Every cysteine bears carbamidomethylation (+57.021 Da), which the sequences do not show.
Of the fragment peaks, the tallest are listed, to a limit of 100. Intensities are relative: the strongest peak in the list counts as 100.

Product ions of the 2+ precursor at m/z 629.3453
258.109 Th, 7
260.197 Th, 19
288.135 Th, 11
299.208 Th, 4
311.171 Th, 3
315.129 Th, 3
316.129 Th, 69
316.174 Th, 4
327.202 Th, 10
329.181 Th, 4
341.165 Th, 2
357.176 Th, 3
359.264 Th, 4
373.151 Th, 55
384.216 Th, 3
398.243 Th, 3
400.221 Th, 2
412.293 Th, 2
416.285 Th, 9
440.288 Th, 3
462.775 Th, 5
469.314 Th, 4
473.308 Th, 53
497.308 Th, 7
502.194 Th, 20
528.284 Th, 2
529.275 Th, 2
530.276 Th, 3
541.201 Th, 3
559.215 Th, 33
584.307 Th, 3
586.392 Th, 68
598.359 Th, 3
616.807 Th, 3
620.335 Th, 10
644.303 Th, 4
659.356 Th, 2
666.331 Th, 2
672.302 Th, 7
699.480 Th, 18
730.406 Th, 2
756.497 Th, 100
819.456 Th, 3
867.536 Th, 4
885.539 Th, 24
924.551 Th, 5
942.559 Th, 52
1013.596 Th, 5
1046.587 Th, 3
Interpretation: FN[Ammonia-loss]AGEGIIGGVLK
Est. probability: 0.75
Fragment annotation: 260.20 (y2 +LK), 359.26 (y3 +V), 416.29 (y4 +G), 473.31 (y5 +G), 586.39 (y6 +I), 699.48 (y7 +I), 756.50 (y8 +G), 885.54 (y9 +E), 942.56 (y10 +G), 1013.60 (y11 +A), 316.13 (b3 +FN[Ammonia-loss]A), 373.15 (b4 +G), 502.19 (b5 +E), 559.22 (b6 +G), 672.30 (b7 +I), 867.54 (y9-H2O), 924.55 (y10-H2O), 462.78 (y10-H2O(2+)), 541.20 (b6-H2O), 288.14 (a3), 644.30 (a7), 620.34 (prec-H2O(2+)), 258.11 (internal AGE), 315.13 (internal AGEG), 327.20 (internal IGGV), 357.18 (internal GEGI)

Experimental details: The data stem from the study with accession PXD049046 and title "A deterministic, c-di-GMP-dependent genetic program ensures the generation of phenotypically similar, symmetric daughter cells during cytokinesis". Material from Myxococcus xanthus was analysed. Experimental condition: material: cells; treatment: biotin 100 µM and cephalexin 35 µg/ml; time: 4 h; medium: 1% CTT liquid medium; extract: streptavidin enrichment of biotinylated proteins, on-bead tryptic digest. The protease used was trypsin. Instrument: Orbitrap Exploris 480; fragmentation: HCD.